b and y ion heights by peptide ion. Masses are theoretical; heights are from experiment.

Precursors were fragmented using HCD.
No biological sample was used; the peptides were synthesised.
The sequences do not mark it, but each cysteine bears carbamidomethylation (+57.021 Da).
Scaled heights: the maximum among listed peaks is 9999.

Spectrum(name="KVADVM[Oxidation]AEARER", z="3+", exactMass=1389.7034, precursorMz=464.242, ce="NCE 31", peaks={
    878.415: (39, "y7"),
    860.418: (73, "b8"),
    731.379: (106, "y6"),
    731.376: (106, "b7"),
    660.342: (87, "y5"),
    660.339: (87, "b6"),
    631.812: (5869, "y11^2"),
    608.803: (52, "b11^2"),
    582.277: (9999, "y10^2"),
    546.759: (960, "y9^2"),
    544.282: (28, "b10^2"),
    531.300: (330, "y4"),
    513.303: (187, "b5"),
    489.245: (2422, "y8^2"),
    439.711: (276, "y7^2"),
    414.235: (265, "b4"),
    366.193: (210, "y6^2"),
    366.191: (210, "b7^2"),
    330.675: (108, "y5^2"),
    330.673: (108, "b6^2"),
    304.162: (123, "y2"),
    299.208: (116, "b3"),
    266.154: (1496, "y4^2"),
    228.171: (507, "b2"),
    175.119: (1000, "y1")
})

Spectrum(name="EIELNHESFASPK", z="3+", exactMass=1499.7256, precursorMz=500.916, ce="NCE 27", peaks={
    1016.480: (316, "y9"),
    902.437: (643, "y8"),
    765.378: (1185, "y7"),
    686.349: (635, "y12^2"),
    636.335: (1361, "y6"),
    629.807: (9999, "y11^2"),
    565.285: (7631, "y10^2"),
    549.303: (955, "y5"),
    508.743: (7612, "y9^2"),
    451.722: (2959, "y8^2"),
    402.235: (1656, "y4"),
    372.177: (218, "b3"),
    331.198: (828, "y3"),
    275.155: (244, "y5^2"),
    244.166: (3122, "y2"),
    243.134: (1442, "b2"),
    147.113: (2026, "y1")
})

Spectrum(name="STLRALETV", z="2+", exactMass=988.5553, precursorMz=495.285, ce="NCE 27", peaks={
    902.531: (65, "y8"),
    872.484: (4875, "b8"),
    801.483: (1310, "y7"),
    771.436: (9999, "b7"),
    688.399: (464, "y6"),
    642.393: (3186, "b6"),
    529.309: (550, "b5"),
    461.261: (33, "y4"),
    458.272: (520, "b4"),
    436.745: (923, "b8^2"),
    386.222: (406, "b7^2"),
    348.177: (291, "y3"),
    321.700: (125, "b6^2"),
    265.158: (32, "b5^2"),
    219.134: (4870, "y2"),
    189.087: (825, "b2"),
    118.086: (2510, "y1")
})

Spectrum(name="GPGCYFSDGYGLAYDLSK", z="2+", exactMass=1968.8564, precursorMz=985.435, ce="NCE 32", peaks={
    1815.789: (962, "y16"),
    1623.642: (855, "b15"),
    1598.737: (3078, "y14"),
    1435.674: (6977, "y13"),
    1345.552: (697, "b13"),
    1288.606: (9374, "y12"),
    1274.515: (748, "b12"),
    1201.573: (4091, "y11"),
    1161.431: (1543, "b11"),
    1104.409: (1231, "b10"),
    1086.547: (8110, "y10"),
    1029.525: (2391, "y9"),
    956.925: (885, "y17^2"),
    941.346: (417, "b9"),
    884.324: (1576, "b8"),
    866.462: (8207, "y8"),
    809.440: (2118, "y7"),
    769.297: (702, "b7"),
    696.356: (9125, "y6"),
    682.265: (2279, "b6"),
    625.319: (9774, "y5"),
    535.197: (3435, "b5"),
    462.256: (9291, "y4"),
    372.134: (7250, "b4"),
    347.229: (6728, "y3"),
    234.145: (9999, "y2"),
    212.103: (4777, "b3"),
    155.081: (5405, "b2"),
    147.113: (3574, "y1")
})

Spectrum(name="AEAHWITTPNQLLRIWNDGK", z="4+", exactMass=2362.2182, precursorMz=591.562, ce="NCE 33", peaks={
    910.442: (585, "b8"),
    809.394: (1766, "b7"),
    777.923: (4624, "y13^2"),
    732.367: (754, "y6"),
    727.399: (9999, "y12^2"),
    708.346: (365, "b6"),
    678.873: (2157, "y11^2"),
    621.851: (1084, "y10^2"),
    619.283: (826, "y5"),
    595.262: (402, "b5"),
    557.822: (1113, "y9^2"),
    518.951: (635, "y13^3"),
    501.280: (388, "y8^2"),
    485.269: (2306, "y12^3"),
    455.725: (520, "b8^2"),
    433.204: (1079, "y4"),
    409.183: (953, "b4"),
    319.161: (710, "y3"),
    204.134: (4873, "y2"),
    201.087: (310, "b2"),
    147.113: (1660, "y1")
})

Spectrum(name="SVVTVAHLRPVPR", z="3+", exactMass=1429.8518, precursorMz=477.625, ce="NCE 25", peaks={
    672.417: (48, "y12^2"),
    624.394: (16, "y5"),
    622.883: (9999, "y11^2"),
    573.349: (5307, "y10^2"),
    522.825: (1301, "y9^2"),
    482.290: (53, "b9^2"),
    473.291: (846, "y8^2"),
    468.293: (155, "y4"),
    437.772: (197, "y7^2"),
    387.224: (105, "b4"),
    312.701: (16, "y5^2"),
    286.176: (308, "b3"),
    272.172: (13, "y2"),
    187.108: (1669, "b2"),
    175.119: (17, "y1")
})

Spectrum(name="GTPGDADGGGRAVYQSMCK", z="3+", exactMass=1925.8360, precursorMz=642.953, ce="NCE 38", peaks={
    1313.609: (1402, "y12"),
    915.406: (1871, "y7"),
    884.891: (709, "y17^2"),
    836.364: (9149, "y16^2"),
    816.338: (1765, "y6"),
    807.854: (2451, "y15^2"),
    750.340: (4143, "y14^2"),
    714.822: (1843, "y13^2"),
    657.308: (6825, "y12^2"),
    653.275: (461, "y5"),
    628.797: (376, "y11^2"),
    525.216: (2976, "y4"),
    438.184: (2035, "y3"),
    313.151: (1437, "b4"),
    307.143: (9999, "y2"),
    159.076: (3242, "b2"),
    147.113: (4453, "y1")
})

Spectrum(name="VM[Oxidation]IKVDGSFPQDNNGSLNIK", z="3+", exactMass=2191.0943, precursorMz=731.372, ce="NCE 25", peaks={
    1333.646: (59, "b12"),
    1218.619: (64, "b11"),
    1199.601: (1063, "y11"),
    1102.549: (564, "y10"),
    993.507: (2164, "b9"),
    974.490: (1479, "y9"),
    973.503: (206, "y18^2"),
    916.961: (73, "y17^2"),
    859.463: (679, "y8"),
    846.439: (787, "b8"),
    781.369: (111, "b14^2"),
    759.407: (98, "b7"),
    745.420: (543, "y7"),
    724.348: (161, "b13^2"),
    717.355: (96, "y13^2"),
    702.385: (222, "b6"),
    673.839: (499, "y12^2"),
    667.326: (163, "b12^2"),
    631.377: (812, "y6"),
    609.813: (106, "b11^2"),
    600.304: (9999, "y11^2"),
    574.356: (187, "y5"),
    551.778: (70, "y10^2"),
    545.784: (58, "b10^2"),
    497.257: (218, "b9^2"),
    487.324: (215, "y4"),
    430.235: (36, "y8^2"),
    423.723: (147, "b8^2"),
    374.240: (390, "y3"),
    360.195: (211, "b3"),
    260.197: (330, "y2"),
    247.111: (482, "b2"),
    147.113: (432, "y1")
})

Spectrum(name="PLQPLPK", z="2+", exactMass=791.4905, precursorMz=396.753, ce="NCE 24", peaks={
    695.445: (6821, "y6"),
    646.392: (424, "b6"),
    582.361: (5112, "y5"),
    549.340: (3469, "b5"),
    454.302: (7865, "y4"),
    436.255: (1389, "b4"),
    357.250: (487, "y3"),
    339.203: (8695, "b3"),
    291.684: (127, "y5^2"),
    244.166: (9999, "y2"),
    211.144: (5844, "b2"),
    147.113: (1315, "y1")
})

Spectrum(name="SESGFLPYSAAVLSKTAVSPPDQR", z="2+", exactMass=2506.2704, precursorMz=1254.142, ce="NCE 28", peaks={
    1895.975: (731, "b19"),
    1886.997: (3286, "y18"),
    1808.943: (1153, "b18"),
    1709.875: (402, "b17"),
    1626.881: (1030, "y16"),
    1539.849: (929, "y15"),
    1537.790: (319, "b15"),
    1468.812: (1887, "y14"),
    1397.775: (1422, "y13"),
    1322.663: (770, "b13"),
    1298.706: (3003, "y12"),
    1209.579: (1394, "b12"),
    1185.622: (3513, "y11"),
    1146.105: (2088, "y22^2"),
    1110.510: (1207, "b11"),
    1102.589: (567, "y21^2"),
    1098.590: (1308, "y10"),
    1039.473: (655, "b10"),
    1000.544: (1898, "y19^2"),
    970.495: (3149, "y9"),
    968.436: (460, "b9"),
    944.002: (9857, "y18^2"),
    881.404: (541, "b8"),
    869.448: (1653, "y8"),
    813.944: (445, "y16^2"),
    798.410: (1339, "y7"),
    699.342: (7621, "y6"),
    621.288: (2300, "b6"),
    612.310: (8681, "y5"),
    515.257: (602, "y4"),
    508.204: (2243, "b5"),
    418.204: (264, "y3"),
    361.135: (451, "b4"),
    303.178: (9999, "y2"),
    175.119: (695, "y1")
})

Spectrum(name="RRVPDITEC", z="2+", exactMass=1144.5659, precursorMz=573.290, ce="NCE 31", peaks={
    734.303: (1544, "y6"),
    624.358: (1920, "b5"),
    484.270: (6991, "b8^2"),
    419.748: (1791, "b7^2"),
    369.224: (2116, "b6^2"),
    312.682: (9999, "b5^2"),
    308.091: (1986, "y2"),
    179.048: (2890, "y1")
})

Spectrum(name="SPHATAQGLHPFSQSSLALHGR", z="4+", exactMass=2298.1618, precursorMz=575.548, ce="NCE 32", peaks={
    1299.680: (701, "y12"),
    1055.559: (1274, "y10"),
    1000.496: (671, "b10"),
    968.527: (351, "y9"),
    909.450: (1174, "b18^2"),
    903.474: (773, "y17^2"),
    873.932: (749, "b17^2"),
    863.437: (1119, "b9"),
    840.469: (1792, "y8"),
    817.390: (3310, "b16^2"),
    803.926: (422, "y15^2"),
    773.873: (762, "b15^2"),
    753.437: (1847, "y7"),
    750.353: (976, "b8"),
    730.357: (1352, "b14^2"),
    718.873: (759, "y13^2"),
    705.700: (1119, "y20^3"),
    660.013: (304, "y19^3"),
    650.344: (4326, "y12^2"),
    636.334: (396, "y18^3"),
    622.812: (264, "b12^2"),
    601.817: (700, "y11^2"),
    565.273: (737, "b6"),
    553.320: (9999, "y5"),
    536.286: (293, "y15^3"),
    528.283: (928, "y10^2"),
    500.752: (807, "b10^2"),
    494.236: (259, "b5"),
    482.283: (7226, "y4"),
    479.585: (276, "y13^3"),
    433.898: (1053, "y12^3"),
    420.738: (339, "y8^2"),
    393.188: (421, "b4"),
    377.222: (685, "y7^2"),
    369.199: (6650, "y3"),
    333.706: (395, "y6^2"),
    322.151: (1389, "b3"),
    277.164: (2058, "y5^2"),
    241.645: (1354, "y4^2"),
    232.140: (2121, "y2"),
    185.103: (2132, "y3^2"),
    175.119: (1122, "y1")
})

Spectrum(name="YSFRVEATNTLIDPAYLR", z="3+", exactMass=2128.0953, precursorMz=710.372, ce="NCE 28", peaks={
    1282.643: (1185, "b11"),
    1169.559: (2671, "b10"),
    1068.511: (867, "b9"),
    960.551: (1766, "y8"),
    954.468: (981, "b8"),
    853.420: (1327, "b7"),
    847.467: (7299, "y7"),
    782.383: (1192, "b6"),
    734.383: (7172, "y6"),
    653.341: (863, "b5"),
    619.356: (9999, "y5"),
    585.283: (3794, "b10^2"),
    554.272: (663, "b4"),
    534.759: (604, "b9^2"),
    522.303: (565, "y4"),
    310.182: (2403, "y5^2"),
    251.103: (636, "b2"),
    175.119: (1578, "y1")
})